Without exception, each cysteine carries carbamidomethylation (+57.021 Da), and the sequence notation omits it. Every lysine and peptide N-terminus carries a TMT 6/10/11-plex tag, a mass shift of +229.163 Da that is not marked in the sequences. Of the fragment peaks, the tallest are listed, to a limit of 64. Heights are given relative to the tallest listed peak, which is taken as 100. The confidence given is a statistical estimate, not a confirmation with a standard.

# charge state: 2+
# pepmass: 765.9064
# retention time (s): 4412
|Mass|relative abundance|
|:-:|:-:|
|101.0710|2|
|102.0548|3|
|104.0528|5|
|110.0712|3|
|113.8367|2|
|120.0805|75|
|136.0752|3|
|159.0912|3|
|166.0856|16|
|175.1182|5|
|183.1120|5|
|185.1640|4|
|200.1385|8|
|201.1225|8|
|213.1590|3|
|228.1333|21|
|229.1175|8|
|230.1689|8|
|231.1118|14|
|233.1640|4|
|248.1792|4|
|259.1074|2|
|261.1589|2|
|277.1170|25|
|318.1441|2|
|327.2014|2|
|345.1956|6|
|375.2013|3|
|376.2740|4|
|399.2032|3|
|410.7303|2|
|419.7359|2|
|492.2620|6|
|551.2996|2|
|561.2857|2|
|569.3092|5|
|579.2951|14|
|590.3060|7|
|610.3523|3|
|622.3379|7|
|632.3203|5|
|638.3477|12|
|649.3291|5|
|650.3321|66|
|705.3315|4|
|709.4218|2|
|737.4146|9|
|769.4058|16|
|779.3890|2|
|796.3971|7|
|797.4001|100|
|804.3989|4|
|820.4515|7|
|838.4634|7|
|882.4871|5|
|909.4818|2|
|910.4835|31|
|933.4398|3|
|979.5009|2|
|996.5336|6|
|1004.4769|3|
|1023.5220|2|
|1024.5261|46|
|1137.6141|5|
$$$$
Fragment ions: 102.0548 -> Imm-E, 120.0805 -> Imm-F, 166.0856 -> y1+, 185.1640 -> internal-LV-CO, 200.1385 -> internal-IN-CO, 201.1225 -> internal-VE-CO, 213.1590 -> internal-LV, 228.1333 -> internal-IN, 229.1175 -> internal-VE, 230.1689 -> intact tag, 233.1640 -> internal-FI-CO, 261.1589 -> internal-FI, 277.1170 -> y2-H2O+, 327.2014 -> internal-NLV, 345.1956 -> b1+, 375.2013 -> internal-FIN, 492.2620 -> b2+, 551.2996 -> a3+, 561.2857 -> b3-H2O+, 579.2951 -> b3+, 622.3379 -> a4+, 632.3203 -> b4-H2O+, 650.3321 -> b4+, 769.4058 -> a5+, 779.3890 -> b5-H2O+, 797.4001 -> b5+, 882.4871 -> a6+, 910.4835 -> b6+, 996.5336 -> a7+, 1024.5261 -> b7+, 1137.6141 -> b8+
Candidate sequences:
  DFSAFINLVEF 0.99
Modifications: only the fixed ones | Monoisotopic mass: 1529.7969 Da | Mass error: +0.9 ppm | Neutral mass: 1529.798 Da | Specificity: one end was not made by the enzyme

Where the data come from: The sample under study is from Homo sapiens. The sample: strain: A549; material: cells; time: 3 days after transfection; medium: DMEM with 10% fetal calf serum; mixed conditions: siControl and siKMT9alpha knock-down, 4 replicates each. The proteins had been digested by trypsin. Fragmentation: HCD; instrument: Q Exactive.